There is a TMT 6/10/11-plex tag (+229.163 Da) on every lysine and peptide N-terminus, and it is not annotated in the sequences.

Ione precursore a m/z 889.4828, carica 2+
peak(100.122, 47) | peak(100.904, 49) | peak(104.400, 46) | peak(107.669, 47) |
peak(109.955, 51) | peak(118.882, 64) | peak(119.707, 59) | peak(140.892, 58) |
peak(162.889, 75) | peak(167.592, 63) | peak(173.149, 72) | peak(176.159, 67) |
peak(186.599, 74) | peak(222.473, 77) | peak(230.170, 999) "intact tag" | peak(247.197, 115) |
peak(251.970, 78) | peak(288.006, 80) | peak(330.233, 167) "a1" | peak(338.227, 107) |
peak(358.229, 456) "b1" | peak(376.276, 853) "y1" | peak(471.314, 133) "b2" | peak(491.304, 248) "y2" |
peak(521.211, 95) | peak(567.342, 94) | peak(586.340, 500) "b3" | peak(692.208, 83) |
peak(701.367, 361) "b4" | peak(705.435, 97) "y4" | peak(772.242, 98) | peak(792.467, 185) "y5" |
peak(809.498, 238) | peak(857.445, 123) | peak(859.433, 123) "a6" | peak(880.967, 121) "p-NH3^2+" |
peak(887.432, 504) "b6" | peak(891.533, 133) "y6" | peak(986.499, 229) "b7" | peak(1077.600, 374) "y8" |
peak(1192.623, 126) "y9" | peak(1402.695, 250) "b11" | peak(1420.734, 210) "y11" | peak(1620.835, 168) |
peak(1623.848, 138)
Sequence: QLDDGEVSTIDK
Confidence: secure, 99%
Mods: only the fixed ones
Molecular formula: C70[13C]8H130N16[15N]2O28
Calculated monoisotopic mass: 1776.9511 Da

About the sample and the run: Sample: Canis lupus familiaris. Experimental condition: strain: MDCK-II. Protease for the digest: trypsin. The instrument in this experiment was Orbitrap Fusion Lumos.